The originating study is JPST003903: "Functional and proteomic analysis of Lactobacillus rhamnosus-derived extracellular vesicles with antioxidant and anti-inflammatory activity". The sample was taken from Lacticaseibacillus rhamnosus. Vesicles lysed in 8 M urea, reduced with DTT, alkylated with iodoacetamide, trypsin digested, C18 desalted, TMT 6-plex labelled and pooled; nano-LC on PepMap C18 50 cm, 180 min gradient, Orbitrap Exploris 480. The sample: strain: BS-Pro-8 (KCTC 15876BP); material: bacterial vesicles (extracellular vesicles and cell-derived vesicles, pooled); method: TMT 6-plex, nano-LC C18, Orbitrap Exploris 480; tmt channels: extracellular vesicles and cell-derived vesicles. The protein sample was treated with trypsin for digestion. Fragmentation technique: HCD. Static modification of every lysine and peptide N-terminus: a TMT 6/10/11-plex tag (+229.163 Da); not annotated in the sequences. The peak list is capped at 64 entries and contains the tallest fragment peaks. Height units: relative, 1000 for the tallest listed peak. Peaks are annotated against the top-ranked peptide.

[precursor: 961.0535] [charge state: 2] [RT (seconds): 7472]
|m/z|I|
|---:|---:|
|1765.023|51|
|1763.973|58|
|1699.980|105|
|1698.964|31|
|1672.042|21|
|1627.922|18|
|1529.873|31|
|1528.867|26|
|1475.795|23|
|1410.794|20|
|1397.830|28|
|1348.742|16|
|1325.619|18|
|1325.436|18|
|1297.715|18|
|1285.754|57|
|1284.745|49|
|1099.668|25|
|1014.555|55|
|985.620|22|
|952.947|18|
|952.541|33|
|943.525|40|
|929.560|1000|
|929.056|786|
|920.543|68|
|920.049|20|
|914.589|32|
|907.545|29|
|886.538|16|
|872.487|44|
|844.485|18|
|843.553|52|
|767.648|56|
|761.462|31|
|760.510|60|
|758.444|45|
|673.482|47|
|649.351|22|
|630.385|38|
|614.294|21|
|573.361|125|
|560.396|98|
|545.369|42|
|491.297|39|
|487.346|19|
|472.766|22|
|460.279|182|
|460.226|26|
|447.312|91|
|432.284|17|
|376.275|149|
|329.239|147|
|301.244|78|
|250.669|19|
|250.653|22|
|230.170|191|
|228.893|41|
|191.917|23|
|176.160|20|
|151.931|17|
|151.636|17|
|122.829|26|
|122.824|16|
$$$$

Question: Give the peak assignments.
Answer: y1 +K at 376.275 | y2 +A at 447.312 | y3 +L at 560.396 | y4 +I at 673.482 | y5 +S at 760.510 | y6 +M[Oxidation] at 907.545 | y11 at 1348.742 | b1 +V at 329.239 | b2 +M at 460.279 | b3 +I at 573.361 | b4 +G at 630.385 | b5 +Q at 758.444 | b6 +N at 872.487 | b7 +A at 943.525 | b8 +A at 1014.555 | y6-64 at 843.553 | y7-64 at 914.589 | y8-64 at 985.620 | y9-64 at 1099.668 | y11-64 at 1284.745 | y12-64 at 1397.830 | y13-64 at 1528.867 | b11-64 at 1297.715 | b12-64 at 1410.794 | a1 at 301.244 | a2 at 432.284 | a3 at 545.369 | a6 at 844.485 | prec-64^2 at 929.056 | prec-17^2 at 952.541 | cleaved tag at 230.170 | prec-64^2 iso1 at 929.560 | y11-64 iso1 at 1285.754 | y13-64 iso1 at 1529.873

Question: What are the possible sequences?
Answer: VMIGQNAAM[Oxidation]SILAK
Est. probability: 0.99

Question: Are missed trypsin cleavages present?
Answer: Zero.

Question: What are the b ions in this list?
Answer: b1, b2, b3, b4, b5, b6, b7 and b8.

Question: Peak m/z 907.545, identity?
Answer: The peak at m/z 907.545 comes from y6, that is, the last 6 residues (MSILAK), charge 1+.